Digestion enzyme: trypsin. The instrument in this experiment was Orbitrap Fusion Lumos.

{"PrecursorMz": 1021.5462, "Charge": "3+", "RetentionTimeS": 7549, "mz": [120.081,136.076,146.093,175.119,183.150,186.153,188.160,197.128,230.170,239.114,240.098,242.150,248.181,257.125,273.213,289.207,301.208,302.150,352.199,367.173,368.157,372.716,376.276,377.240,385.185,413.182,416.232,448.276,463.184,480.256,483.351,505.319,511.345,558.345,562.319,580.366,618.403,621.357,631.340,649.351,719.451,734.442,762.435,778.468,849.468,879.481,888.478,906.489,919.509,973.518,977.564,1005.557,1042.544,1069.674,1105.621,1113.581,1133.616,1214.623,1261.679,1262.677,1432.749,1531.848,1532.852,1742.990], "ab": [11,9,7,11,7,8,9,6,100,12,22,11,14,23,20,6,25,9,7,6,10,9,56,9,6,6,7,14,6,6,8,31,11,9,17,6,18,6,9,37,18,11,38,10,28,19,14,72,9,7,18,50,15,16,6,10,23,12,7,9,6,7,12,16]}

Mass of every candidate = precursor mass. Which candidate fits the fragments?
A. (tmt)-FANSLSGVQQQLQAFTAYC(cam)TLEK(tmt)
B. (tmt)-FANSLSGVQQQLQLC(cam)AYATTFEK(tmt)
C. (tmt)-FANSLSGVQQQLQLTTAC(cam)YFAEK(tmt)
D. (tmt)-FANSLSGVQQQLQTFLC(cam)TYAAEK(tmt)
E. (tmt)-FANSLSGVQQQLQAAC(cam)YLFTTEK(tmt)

Option A. b and y ions matched in the spectrum: 18 for A, 13 for B, 13 for C, 13 for D and 13 for E.

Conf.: 0.99
Assigned peaks:
imm(F)	120.081
imm(Y)	136.076
cleaved tag	230.170
int(QL)	242.150
int(QQ)	257.125
y1	376.276
b1	377.240
int(QQQ)	385.185
b2	448.276
y2	505.319
b3	562.319
y3	618.403
a4	621.357
b4-H2O	631.340
b4	649.351
y4	719.451
a5	734.442
b5	762.435
b6	849.468
y5	879.481
b7-H2O	888.478
b7	906.489
a8	977.564
b8	1005.557
y6	1042.544
a9	1105.621
y7	1113.581
b9	1133.616
y8	1214.623
b10	1261.679
b10 iso1	1262.677